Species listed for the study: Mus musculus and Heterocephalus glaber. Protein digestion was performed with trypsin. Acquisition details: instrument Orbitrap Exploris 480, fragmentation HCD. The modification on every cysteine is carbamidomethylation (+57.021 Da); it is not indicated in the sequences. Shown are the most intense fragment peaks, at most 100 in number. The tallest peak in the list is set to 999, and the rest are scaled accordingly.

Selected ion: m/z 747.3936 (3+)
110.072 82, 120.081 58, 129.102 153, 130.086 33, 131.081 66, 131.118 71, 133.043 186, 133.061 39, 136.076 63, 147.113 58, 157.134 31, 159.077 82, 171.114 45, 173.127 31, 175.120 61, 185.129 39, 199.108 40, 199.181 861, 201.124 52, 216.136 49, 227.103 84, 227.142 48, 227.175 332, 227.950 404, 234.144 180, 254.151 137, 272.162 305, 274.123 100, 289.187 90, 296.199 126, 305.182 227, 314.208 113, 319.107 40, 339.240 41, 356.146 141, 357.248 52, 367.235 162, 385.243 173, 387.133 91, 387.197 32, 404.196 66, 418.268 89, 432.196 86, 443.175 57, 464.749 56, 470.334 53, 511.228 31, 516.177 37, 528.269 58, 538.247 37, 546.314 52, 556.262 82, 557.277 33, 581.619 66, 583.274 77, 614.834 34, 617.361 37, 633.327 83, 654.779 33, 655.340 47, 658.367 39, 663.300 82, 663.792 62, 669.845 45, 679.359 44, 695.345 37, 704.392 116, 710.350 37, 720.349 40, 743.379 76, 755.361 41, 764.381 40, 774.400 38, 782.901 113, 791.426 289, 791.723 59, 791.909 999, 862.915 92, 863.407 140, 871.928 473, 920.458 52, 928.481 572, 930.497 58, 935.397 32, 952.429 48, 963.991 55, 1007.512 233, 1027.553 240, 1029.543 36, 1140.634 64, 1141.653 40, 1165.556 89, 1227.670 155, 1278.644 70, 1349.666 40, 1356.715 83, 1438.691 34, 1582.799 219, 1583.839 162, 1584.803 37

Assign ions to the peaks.
y1 +K 147.11
y2 +S 234.14
y3 +A 305.18
y4 +I 418.27
y6 +AQ 617.36
y7 +S 704.39
y8 +S 791.43
y9 +H 928.48
y9++ 464.75
y10 +V 1027.55
y11 +L 1140.63
y12 +S 1227.67
y13 +E 1356.72
y14++ +E 743.38
y15 +P 1582.80
y15++ 791.91
y16++ +C 871.93
y18++ +AL 963.99
y19++ +S 1007.51
b2 +LL 227.18
b3 +S 314.21
b4 +A 385.24
b6 +LC 658.37
y1-H2O 129.10
y1-NH3 130.09
y2-H2O 216.14
y4-NH3++ 201.12
y8-NH3 774.40
y13-H2O++ 669.85
y15-H2O++ 782.90
y16-H2O++ 862.92
y16-NH3++ 863.41
b3-H2O 296.20
b4-H2O 367.24
a2 199.18
a4 357.25
internal SA-CO 131.08
internal AL-CO 157.13
internal SA 159.08
internal AL 185.13
internal PE-CO 199.11
internal PE 227.10
internal LSA-H2O 254.15
internal LSA 272.16
internal LC 274.12
internal PEE 356.15
internal CPE 387.13
internal PEES 443.18
internal CPEE 516.18
internal PEESL 556.26
imm. H 110.07
imm. C(cam) 133.04

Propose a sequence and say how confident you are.
LLSALCPEESLVHSSAQIASK (99%)

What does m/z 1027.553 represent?
The peak at m/z 1027.553 comes from y10, that is, the last 10 residues (VHSSAQIASK), charge 1+.

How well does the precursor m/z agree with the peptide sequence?
The theoretical value, m/z 747.3912, yields a relative error of +3.2 ppm.

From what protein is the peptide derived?
Translation initiation factor eIF2B subunit gamma (EIF2B3, A0A0P6JF99, Heterocephalus glaber), residues 329 to 349; it is shared, with other genes numbering 1.

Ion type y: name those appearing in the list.
y1, y2, y3, y4, y6, y7, y8, y9, y10, y11, y12, y13, y14, y15, y16, y18 and y19.